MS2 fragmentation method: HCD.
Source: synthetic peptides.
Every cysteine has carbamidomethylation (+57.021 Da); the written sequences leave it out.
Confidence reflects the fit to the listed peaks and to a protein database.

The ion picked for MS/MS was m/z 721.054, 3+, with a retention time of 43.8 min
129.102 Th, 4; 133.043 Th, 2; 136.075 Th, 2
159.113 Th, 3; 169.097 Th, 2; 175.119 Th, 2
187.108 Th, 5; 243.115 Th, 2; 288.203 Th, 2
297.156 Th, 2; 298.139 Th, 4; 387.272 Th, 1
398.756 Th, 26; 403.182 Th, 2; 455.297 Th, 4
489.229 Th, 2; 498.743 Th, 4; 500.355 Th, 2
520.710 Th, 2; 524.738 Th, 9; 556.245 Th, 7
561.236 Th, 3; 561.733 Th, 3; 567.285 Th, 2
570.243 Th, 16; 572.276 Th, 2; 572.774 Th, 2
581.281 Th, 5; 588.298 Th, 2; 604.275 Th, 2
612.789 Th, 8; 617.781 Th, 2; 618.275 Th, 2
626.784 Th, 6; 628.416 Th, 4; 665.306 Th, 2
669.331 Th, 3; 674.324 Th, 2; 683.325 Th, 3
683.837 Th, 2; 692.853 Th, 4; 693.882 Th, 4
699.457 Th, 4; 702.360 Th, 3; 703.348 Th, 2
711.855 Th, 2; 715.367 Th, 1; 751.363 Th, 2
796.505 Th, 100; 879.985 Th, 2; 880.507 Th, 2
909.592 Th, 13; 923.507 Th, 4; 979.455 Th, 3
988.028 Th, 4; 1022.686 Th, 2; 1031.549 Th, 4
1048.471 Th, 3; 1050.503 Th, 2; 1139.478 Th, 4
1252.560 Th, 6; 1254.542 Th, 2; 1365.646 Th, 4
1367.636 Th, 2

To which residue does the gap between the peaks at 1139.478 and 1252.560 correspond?
Here the gap is 113.082, a match for leucine or isoleucine (L/I) with its residue mass of 113.084.

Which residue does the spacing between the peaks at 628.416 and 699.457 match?
gap=71.041; residue=alanine (A); residue mass=71.037

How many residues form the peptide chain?
It has 20 residues.

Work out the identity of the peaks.
133.043 is Imm-C(cam), 136.075 is Imm-Y, 159.113 is a(2), 169.097 is b(2)-H2O, 175.119 is y(1), 187.108 is b(2), 288.203 is y(2), 297.156 is int. PAQ, 298.139 is b(3)-H2O, 387.272 is y(3), 398.756 is y(7)++, 403.182 is b(4), 455.297 is y(8)++, 500.355 is y(4), 561.236 is b(11)-H2O++, 561.733 is b(11)-NH3++, 570.243 is b(11)++, 588.298 is b(6), 617.781 is b(12)-H2O++, 618.275 is b(12)-NH3++, 626.784 is b(12)++, 628.416 is y(5), 674.324 is b(13)-H2O++, 683.325 is b(13)++, 699.457 is y(6), 751.363 is b(7), 796.505 is y(7), 879.985 is y(16)++, 909.592 is y(8), 923.507 is y(17)++, 979.455 is b(10), 988.028 is y(18)++, 1031.549 is y(19)++, 1139.478 is b(11), 1252.560 is b(12), 1365.646 is b(13)

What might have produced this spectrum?
VSESGKYGGNCLLPAQLVLR
Assignment confidence: near certain
Runners-up: none found

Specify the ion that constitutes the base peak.
The signal at m/z 796.505 is annotated y(7): the last 7 residues (PAQLVLR), charge 1+.